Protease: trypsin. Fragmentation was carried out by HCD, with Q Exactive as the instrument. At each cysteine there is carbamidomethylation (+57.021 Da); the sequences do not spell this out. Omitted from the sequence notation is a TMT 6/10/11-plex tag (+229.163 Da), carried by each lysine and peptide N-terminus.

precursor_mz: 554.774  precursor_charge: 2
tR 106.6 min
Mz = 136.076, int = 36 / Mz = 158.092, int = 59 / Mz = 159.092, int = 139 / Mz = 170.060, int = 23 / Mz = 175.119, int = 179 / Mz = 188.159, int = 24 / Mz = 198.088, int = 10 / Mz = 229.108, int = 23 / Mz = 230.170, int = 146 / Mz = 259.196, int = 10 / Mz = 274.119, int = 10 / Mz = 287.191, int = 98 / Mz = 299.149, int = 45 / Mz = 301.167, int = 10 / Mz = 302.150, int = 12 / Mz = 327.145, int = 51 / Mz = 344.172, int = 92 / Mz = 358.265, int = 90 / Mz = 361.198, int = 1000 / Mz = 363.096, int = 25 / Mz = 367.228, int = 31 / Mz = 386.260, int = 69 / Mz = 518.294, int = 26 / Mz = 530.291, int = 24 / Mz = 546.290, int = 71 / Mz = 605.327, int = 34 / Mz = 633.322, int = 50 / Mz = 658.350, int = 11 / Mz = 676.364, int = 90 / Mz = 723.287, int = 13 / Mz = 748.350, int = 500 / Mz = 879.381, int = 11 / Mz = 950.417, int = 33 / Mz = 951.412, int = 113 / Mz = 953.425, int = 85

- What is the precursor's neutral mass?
  Subtract 1.00728 from the m/z and multiply the result by 2: 1107.533 Da.

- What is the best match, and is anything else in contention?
  GVCSDWR
How sure: 0.99

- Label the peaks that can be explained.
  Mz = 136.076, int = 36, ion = n/a / Mz = 158.092, int = 59, ion = y(1)-NH3 / Mz = 159.092, int = 139, ion = imm. W / Mz = 170.060, int = 23, ion = n/a / Mz = 175.119, int = 179, ion = y(1) / Mz = 188.159, int = 24, ion = n/a / Mz = 198.088, int = 10, ion = n/a / Mz = 229.108, int = 23, ion = n/a / Mz = 230.170, int = 146, ion = intact tag / Mz = 259.196, int = 10, ion = a(1) / Mz = 274.119, int = 10, ion = n/a / Mz = 287.191, int = 98, ion = b(1) / Mz = 299.149, int = 45, ion = n/a / Mz = 301.167, int = 10, ion = n/a / Mz = 302.150, int = 12, ion = n/a / Mz = 327.145, int = 51, ion = n/a / Mz = 344.172, int = 92, ion = y(2)-NH3 / Mz = 358.265, int = 90, ion = a(2) / Mz = 361.198, int = 1000, ion = y(2) / Mz = 363.096, int = 25, ion = int. CSD / Mz = 367.228, int = 31, ion = n/a / Mz = 386.260, int = 69, ion = b(2) / Mz = 518.294, int = 26, ion = a(3) / Mz = 530.291, int = 24, ion = n/a / Mz = 546.290, int = 71, ion = b(3) / Mz = 605.327, int = 34, ion = a(4) / Mz = 633.322, int = 50, ion = b(4) / Mz = 658.350, int = 11, ion = n/a / Mz = 676.364, int = 90, ion = n/a / Mz = 723.287, int = 13, ion = y(5) / Mz = 748.350, int = 500, ion = b(5) / Mz = 879.381, int = 11, ion = n/a / Mz = 950.417, int = 33, ion = n/a / Mz = 951.412, int = 113, ion = n/a / Mz = 953.425, int = 85, ion = n/a